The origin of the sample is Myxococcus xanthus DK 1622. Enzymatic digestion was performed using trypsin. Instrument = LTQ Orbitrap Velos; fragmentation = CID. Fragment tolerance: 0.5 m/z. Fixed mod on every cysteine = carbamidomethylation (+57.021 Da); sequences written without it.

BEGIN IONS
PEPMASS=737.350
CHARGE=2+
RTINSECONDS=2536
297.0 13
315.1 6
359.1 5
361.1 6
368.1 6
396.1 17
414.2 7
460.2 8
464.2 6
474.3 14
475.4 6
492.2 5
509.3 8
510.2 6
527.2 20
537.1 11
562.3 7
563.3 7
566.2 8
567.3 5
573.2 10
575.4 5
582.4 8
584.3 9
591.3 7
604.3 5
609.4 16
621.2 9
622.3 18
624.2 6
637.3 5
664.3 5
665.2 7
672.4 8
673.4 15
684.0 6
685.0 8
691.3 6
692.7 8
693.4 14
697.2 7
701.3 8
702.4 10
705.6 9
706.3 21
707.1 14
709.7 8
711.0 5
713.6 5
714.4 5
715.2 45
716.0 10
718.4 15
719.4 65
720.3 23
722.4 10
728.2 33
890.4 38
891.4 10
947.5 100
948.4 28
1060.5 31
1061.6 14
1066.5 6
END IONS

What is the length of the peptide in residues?
14 residues long.

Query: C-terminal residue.
K, lysine.

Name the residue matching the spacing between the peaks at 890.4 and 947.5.
The peaks are 57.1 apart, matching glycine (G) with residue mass 57.0.

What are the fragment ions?
315.1 b3
414.2 b4
474.3 y9++
509.3 b5-H2O
527.2 b5
562.3 y5
584.3 b6
664.3 b7-NH3
722.4 y6
728.2 parent-H2O++
890.4 y8
891.4 y8 13C
947.5 y9
948.4 y9 13C
1060.5 y10
1061.6 y10 13C

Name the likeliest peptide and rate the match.
- EGQVLGPACTGEQK (99%)

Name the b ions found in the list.
b3, b4, b5 and b6.

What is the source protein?
Uncharacterized protein (MXAN_0103, Q1DG37), residues 90 to 103.

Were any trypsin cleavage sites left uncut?
The peptide contains none.